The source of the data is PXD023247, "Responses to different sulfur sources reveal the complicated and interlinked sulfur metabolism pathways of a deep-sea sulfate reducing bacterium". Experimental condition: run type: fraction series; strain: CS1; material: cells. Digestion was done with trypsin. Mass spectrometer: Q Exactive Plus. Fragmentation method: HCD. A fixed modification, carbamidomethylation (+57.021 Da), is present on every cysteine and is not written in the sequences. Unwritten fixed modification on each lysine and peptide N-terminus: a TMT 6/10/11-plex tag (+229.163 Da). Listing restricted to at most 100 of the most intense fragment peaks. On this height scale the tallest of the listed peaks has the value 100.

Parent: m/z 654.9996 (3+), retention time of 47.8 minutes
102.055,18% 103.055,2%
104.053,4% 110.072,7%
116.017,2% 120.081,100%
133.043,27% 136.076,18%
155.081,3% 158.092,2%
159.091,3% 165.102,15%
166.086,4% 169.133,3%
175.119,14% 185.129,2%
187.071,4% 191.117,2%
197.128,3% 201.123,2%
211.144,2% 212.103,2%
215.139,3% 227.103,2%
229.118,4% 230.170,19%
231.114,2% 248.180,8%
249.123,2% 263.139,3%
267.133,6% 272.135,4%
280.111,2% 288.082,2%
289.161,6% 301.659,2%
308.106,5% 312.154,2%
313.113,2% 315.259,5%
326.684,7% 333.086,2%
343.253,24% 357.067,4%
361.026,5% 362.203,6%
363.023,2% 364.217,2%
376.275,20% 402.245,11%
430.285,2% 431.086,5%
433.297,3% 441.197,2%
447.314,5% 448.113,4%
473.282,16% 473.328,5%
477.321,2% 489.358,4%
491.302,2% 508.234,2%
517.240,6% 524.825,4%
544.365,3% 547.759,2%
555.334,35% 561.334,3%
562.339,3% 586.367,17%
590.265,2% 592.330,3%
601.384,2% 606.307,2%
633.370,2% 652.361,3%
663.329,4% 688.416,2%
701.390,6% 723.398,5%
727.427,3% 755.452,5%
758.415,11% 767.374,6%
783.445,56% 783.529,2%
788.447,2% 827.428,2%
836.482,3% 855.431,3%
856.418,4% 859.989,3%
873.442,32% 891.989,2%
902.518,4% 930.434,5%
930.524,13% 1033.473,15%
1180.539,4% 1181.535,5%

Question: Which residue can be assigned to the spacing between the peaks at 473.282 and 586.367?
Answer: The peaks are 113.085 apart, matching leucine or isoleucine (L/I) with residue mass 113.084.

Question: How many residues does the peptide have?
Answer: 15 residues long.

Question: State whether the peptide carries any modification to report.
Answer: Yes, the peptide bears deamidation on N8.

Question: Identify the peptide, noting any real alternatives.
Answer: LPDVEFCN(deam)GDLALNR [very high, 99%]

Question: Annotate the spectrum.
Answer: {"y1": 175.119, "y2": 289.161, "y3": 402.245, "y4": 473.282, "y5": 586.367, "y6": 701.390, "y7": 758.415, "y8": 873.442, "y9": 1033.473, "y9++": 517.240, "y10": 1180.539, "b1": 343.253, "b3": 555.334, "b5": 783.445, "y1-NH3": 158.092, "y2-NH3": 272.135, "y8-H2O": 855.431, "y8-NH3": 856.418, "y9-H2O++": 508.234, "a1": 315.259, "a5": 755.452, "int(LA)": 185.129, "int(VE-CO)": 201.123, "int(VE)": 229.118, "int(FC-CO)": 280.111, "int(N(deam)GD)": 288.082, "int(FC)": 308.106, "int(PDV)": 312.154, "int(CN(deam)G)": 333.086, "int(PDVE)": 441.197, "int(CN(deam)GD)": 448.113, "imm. E": 102.055, "imm. F": 120.081, "imm. C(cam)": 133.043, "cleaved tag": 230.170, "y10 iso1": 1181.535}

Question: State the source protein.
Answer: Aminopeptidase P family protein (E8L03_02305, A0ABX6NB64), residues 126 to 140; number of other genes with the same peptide: 1.

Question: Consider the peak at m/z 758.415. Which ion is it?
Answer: It is y7 at m/z 758.415: the last 7 residues (GDLALNR), charge 1+.

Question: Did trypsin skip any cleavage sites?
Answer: Zero missed sites.

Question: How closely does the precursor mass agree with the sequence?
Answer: The calculated m/z equals 654.9979; accordingly, the error equals +2.5 ppm.